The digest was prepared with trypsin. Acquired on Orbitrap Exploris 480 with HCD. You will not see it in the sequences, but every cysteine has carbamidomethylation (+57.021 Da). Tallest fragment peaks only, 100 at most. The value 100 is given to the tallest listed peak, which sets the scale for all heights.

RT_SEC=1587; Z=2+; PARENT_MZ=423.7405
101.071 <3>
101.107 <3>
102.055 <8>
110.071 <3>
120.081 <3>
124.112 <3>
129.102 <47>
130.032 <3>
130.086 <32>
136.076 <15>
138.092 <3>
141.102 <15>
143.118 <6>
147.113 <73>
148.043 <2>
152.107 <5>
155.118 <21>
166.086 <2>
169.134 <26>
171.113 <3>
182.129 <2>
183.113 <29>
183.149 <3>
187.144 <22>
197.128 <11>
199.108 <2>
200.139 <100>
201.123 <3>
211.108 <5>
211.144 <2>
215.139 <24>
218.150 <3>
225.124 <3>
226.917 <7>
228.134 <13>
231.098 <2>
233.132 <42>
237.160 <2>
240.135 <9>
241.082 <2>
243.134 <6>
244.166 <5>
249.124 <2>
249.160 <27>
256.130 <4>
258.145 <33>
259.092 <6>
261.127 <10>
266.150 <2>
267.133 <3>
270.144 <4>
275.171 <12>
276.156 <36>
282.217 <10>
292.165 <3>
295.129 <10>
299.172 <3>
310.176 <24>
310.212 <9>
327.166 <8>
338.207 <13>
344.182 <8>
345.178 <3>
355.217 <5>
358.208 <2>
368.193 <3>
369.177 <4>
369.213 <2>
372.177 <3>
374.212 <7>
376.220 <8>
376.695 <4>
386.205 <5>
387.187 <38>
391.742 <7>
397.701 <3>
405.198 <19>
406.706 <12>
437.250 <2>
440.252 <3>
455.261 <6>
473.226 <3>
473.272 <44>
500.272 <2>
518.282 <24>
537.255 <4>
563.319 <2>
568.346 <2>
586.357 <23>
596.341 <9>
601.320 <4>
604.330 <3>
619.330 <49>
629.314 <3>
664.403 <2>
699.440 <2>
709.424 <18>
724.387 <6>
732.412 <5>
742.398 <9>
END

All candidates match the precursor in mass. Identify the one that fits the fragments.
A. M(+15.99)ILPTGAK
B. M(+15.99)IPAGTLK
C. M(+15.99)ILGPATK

A, M(+15.99)ILPTGAK. Count of matched b and y ions: 9 for A, 4 for B and 6 for C.

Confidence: 99%
Fragment assignments:
m/z 101.107: immonium K
m/z 129.102: y1-H2O
m/z 130.086: y1-NH3
m/z 147.113: y1
m/z 197.128: b2-CH4SO
m/z 200.139: y2-H2O
m/z 201.123: y2-NH3
m/z 218.150: y2
m/z 228.134: y5-H2O++
m/z 233.132: a2
m/z 256.130: internal-PTG
m/z 258.145: y3-NH3
m/z 261.127: b2
m/z 275.171: y3
m/z 310.212: b3-CH4SO
m/z 327.166: internal-PTGA
m/z 358.208: y4-H2O
m/z 369.213: internal-LPTG
m/z 374.212: b3
m/z 376.220: y4
m/z 391.742: p-CH4SO++
m/z 455.261: y5-H2O
m/z 473.272: y5
m/z 568.346: y6-H2O
m/z 586.357: y6
m/z 699.440: y7